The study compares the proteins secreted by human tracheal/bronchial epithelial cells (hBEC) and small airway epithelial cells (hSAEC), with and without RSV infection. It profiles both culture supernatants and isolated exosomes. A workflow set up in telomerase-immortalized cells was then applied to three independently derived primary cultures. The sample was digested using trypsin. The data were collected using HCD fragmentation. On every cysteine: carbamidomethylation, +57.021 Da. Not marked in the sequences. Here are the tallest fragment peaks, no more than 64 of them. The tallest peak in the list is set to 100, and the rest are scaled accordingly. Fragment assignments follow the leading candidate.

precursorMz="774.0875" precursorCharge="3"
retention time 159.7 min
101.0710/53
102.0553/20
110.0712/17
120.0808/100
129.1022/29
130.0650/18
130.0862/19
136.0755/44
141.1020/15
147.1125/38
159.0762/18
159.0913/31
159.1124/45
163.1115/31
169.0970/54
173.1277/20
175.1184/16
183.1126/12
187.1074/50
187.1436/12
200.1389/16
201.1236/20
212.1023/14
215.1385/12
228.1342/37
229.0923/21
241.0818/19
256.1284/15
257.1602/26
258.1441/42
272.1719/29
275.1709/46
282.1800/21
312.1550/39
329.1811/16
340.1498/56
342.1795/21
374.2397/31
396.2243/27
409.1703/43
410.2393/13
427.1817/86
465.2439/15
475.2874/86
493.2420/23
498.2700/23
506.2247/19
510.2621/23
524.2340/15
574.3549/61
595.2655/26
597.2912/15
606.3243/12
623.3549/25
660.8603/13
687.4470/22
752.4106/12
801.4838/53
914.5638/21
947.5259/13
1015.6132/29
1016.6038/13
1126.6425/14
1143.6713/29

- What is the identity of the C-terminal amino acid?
  K = lysine.

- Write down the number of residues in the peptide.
  It has 21 residues.

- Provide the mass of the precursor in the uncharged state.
  2319.241 Da, obtained as 3 × (m/z − 1.00728).

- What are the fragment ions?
  y_1 = 147.11; y_2 = 275.17; y_3 = 374.24; y_4 = 475.29; y_5 = 574.35; y_7 = 801.48; y_8 = 914.56; y_9 = 1015.61; y_10 = 1143.67; b_2 = 241.08; b_3 = 340.15; b_4 = 427.18; b_5 = 524.23; b_6 = 595.27; y_1-H2O = 129.10; y_1-NH3 = 130.09; y_2-H2O = 257.16; y_2-NH3 = 258.14; y_10-NH3 = 1126.64; b_4-H2O = 409.17; b_5-H2O = 506.22; a_3 = 312.16; internal-PA-CO = 141.10; internal-VS-CO = 159.11; internal-PA = 169.10; internal-VT-CO = 173.13; internal-VT-H2O = 183.11; internal-VS = 187.11; internal-TL-CO = 187.14; internal-LN-CO = 200.14; internal-VT = 201.12; internal-TL = 215.14; internal-LN = 228.13; internal-NN = 229.09; internal-SPA = 256.13; internal-PAL = 282.18; internal-TLN = 329.18; internal-LNN = 342.18; internal-PALN = 396.22; internal-PALNNL = 623.35; immonium Q = 101.07; immonium E = 102.06

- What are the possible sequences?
  1. (-17.03)-QEVSPALNNLQQTLNIVTVQK [firm]

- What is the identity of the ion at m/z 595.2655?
  The ion b_6 accounts for m/z 595.2655: the first 6 residues (QEVSPA), charge 1+.